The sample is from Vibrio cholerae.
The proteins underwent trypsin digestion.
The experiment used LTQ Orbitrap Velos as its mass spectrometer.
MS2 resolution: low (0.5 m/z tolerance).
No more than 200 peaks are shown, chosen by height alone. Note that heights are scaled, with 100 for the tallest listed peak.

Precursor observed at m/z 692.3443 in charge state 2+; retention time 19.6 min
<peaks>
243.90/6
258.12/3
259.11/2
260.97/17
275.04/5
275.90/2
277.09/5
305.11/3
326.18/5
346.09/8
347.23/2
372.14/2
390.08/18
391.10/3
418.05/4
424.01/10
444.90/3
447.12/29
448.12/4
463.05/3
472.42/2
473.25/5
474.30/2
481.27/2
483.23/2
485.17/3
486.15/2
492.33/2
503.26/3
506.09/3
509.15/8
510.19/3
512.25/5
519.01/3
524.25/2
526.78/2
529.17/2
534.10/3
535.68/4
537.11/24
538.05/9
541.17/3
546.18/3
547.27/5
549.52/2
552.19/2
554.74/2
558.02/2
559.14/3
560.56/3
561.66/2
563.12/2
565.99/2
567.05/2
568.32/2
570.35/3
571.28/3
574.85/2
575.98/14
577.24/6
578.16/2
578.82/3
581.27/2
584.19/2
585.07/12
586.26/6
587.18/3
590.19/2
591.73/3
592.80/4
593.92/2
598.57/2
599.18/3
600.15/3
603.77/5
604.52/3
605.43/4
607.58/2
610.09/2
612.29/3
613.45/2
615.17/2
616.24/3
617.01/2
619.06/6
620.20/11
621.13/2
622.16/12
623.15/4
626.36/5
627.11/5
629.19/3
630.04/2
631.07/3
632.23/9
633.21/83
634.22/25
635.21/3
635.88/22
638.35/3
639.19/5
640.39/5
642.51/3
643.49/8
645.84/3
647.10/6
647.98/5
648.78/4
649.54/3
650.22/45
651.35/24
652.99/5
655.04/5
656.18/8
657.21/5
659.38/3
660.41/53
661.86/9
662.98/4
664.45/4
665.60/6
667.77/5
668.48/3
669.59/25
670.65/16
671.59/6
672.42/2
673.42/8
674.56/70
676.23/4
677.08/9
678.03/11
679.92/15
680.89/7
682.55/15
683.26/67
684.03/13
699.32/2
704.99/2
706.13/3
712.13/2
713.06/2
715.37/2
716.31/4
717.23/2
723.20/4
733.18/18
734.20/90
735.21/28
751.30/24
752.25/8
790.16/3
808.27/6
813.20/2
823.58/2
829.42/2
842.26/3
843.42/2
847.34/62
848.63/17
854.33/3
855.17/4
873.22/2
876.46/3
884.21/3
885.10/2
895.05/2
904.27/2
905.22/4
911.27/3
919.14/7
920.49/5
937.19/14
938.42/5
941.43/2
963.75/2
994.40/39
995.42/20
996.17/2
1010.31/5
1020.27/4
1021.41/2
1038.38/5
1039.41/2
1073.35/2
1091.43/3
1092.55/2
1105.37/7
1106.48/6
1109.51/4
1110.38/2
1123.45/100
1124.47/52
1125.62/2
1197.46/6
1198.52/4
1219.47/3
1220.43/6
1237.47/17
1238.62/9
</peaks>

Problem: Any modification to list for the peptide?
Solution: Yes. Present: oxidation on M2.

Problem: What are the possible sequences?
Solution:
#1 LM(+15.99)EFLTGETAQK (almost certain, 99%)

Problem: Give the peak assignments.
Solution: 260.97 [b2], 275.04 [y2], 346.09 [y3], 390.08 [b3], 391.10 [b3 M+1], 447.12 [y4], 448.12 [y4 M+1], 509.15 [a4], 537.11 [b4], 538.05 [b4 M+1], 615.17 [y6-H2O], 622.16 [a5], 632.23 [b5-H2O], 633.21 [y6], 634.22 [y6 M+1], 635.88 [y11^2], 650.22 [b5], 651.35 [b5 M+1], 683.26 [parent-H2O^2], 733.18 [b6-H2O], 734.20 [y7], 735.21 [y7 M+1], 751.30 [b6], 752.25 [b6 M+1], 808.27 [b7], 847.34 [y8], 937.19 [b8], 994.40 [y9], 995.42 [y9 M+1], 1038.38 [b9], 1039.41 [b9 M+1], 1091.43 [b10-H2O], 1092.55 [b10-H2O M+1], 1109.51 [b10], 1110.38 [b10 M+1], 1123.45 [y10], 1124.47 [y10 M+1], 1219.47 [b11-H2O], 1220.43 [b11-NH3], 1237.47 [b11], 1238.62 [b11 M+1]

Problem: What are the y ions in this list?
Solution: y2, y3, y4, y6, y7, y8, y9, y10 and y11.

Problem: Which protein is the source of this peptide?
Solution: Fe(3+) ABC transporter substrate-binding protein (FXF03_08660, A0ABD7SNT9), residues 271 to 282 (shared; other genes: 3).